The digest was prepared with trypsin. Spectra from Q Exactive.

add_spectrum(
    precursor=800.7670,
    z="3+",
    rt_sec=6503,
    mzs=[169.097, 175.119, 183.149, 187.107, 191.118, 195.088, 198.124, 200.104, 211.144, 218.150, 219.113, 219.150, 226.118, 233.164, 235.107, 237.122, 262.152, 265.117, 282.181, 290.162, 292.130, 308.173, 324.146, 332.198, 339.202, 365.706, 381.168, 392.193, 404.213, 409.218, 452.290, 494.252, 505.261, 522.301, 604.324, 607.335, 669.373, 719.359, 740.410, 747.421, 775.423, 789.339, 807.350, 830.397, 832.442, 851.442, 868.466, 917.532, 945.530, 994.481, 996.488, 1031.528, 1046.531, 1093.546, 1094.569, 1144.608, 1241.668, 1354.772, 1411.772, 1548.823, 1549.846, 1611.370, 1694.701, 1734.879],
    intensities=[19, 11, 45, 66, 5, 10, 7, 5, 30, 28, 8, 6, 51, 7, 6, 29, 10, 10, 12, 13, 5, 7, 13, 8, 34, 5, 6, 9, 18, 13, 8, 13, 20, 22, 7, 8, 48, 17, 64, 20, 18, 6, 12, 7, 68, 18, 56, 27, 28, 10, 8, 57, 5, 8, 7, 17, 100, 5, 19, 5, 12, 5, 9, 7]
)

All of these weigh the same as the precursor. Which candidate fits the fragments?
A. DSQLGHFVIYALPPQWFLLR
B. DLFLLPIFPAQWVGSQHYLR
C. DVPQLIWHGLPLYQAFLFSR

Answer: C

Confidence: 0.99
Fragment matches:
175.119 → y1 +R
262.152 → y2 +S
409.218 → y3 +F
522.301 → y4 +L
669.373 → y5 +F
740.410 → y6 +A
868.466 → y7 +Q
1031.528 → y8 +Y
1144.608 → y9 +L
1241.668 → y10 +P
1354.772 → y11 +L
1411.772 → y12 +G
1548.823 → y13 +H
1734.879 → y14 +W
1046.531 → b9
392.193 → y3-NH3
851.442 → y7-NH3
187.107 → a2
183.149 → int LP-CO
191.118 → int AF-CO
195.088 → int HG
198.124 → int PQ-CO
200.104 → int QA
211.144 → int LP
219.113 → int AF
226.118 → int PQ
235.107 → int FS
292.130 → int YQ
308.173 → int HGL
324.146 → int WH
332.198 → int AFL
339.202 → int PQL
381.168 → int WHG
494.252 → int IWHG
775.423 → int PQLIWH
Apparently also in the isolation window: TYEEGAGVPALFAVFQDVTGEAK [z=3] - y2 218.150, b2 265.117, y4 404.213, y5 505.261, y6 604.324, y7 719.359, b8 807.350, y9 994.481, y10 1093.546